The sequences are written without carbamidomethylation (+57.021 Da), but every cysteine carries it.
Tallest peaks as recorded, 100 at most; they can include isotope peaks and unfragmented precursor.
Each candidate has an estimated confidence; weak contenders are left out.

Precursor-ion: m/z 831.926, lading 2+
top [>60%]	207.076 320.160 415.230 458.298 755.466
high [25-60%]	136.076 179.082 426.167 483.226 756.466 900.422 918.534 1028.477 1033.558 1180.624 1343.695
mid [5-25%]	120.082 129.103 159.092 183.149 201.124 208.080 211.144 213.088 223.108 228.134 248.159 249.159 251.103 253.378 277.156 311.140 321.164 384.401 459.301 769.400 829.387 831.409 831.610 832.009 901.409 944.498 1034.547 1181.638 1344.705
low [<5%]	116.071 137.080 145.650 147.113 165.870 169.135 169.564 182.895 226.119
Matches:
  [Carbamyl]-YIYFDYPSLPLTK 0.99
Bonds covered: 9 of 12 | Taxon: Homo sapiens | Measured neutral mass: 1661.837 Da | Order taken from the database: P7-L9, P10-L11
Fragment annotation: F immonium 120.082; y1-H2O 129.103; Y immonium 136.076; Y immonium 13C 137.080; y1 147.113; a1 179.082; int. LP-CO 183.149; int. SL 201.124; b1 207.076; b1 13C 208.080; int. LP 211.144; y2 248.159; int. IY-CO 249.159; int. IY 277.156; int. YF 311.140; b2 320.160; b2 13C 321.164; int. YFD 426.167; y4 458.298; y4 13C 459.301; b3 483.226; y7 755.466; y7 13C 756.466; y8 918.534; y9 1033.558; y10 1180.624; y11 1343.695; y11 13C 1344.705

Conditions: The sample material stems from Homo sapiens. Conditions of this sample: strain: U2OS; treatment: untreated; time: 0 h; extract: His10-SUMO-2 conjugate purification (denaturing). Cleaved with trypsin. Fragmentation: HCD.